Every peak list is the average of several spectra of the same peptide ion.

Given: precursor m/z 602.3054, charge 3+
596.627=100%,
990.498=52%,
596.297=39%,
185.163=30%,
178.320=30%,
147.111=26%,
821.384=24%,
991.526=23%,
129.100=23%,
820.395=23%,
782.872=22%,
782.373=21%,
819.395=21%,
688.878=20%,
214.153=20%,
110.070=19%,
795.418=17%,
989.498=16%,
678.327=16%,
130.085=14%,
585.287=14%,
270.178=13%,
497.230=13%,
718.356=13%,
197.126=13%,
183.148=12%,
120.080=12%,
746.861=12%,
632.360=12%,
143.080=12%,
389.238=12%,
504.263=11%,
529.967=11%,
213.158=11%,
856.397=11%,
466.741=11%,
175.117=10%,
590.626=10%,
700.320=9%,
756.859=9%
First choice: QIAHFFEHYKDLEK 99%
Elemental formula: C85H121N21O23 | Matched intensity: 58% | Bonds covered: 9 of 13 | Organism: Escherichia coli
Peak assignments: 110.07 Imm-H, 120.08 Imm-F, 129.10 y1-H2O+, 130.09 y1-NH3+, 147.11 y1+, 214.15 a2+, 389.24 y3+, 466.74 y7++, 497.23 b8-NH3++, 504.26 y4+, 596.30 precursor-H2O+++, 596.63 precursor-NH3+++, 632.36 y5+, 678.33 y10++, 700.32 b11-NH3++, 746.86 y11++, 756.86 b12-NH3++, 782.37 y12++, 782.87 y12++ iso1, 795.42 y6+, 821.38 b13-NH3++, 856.40 b7-NH3+

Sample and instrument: The sample was obtained from Escherichia coli. MS/MS fragmentation: HCD.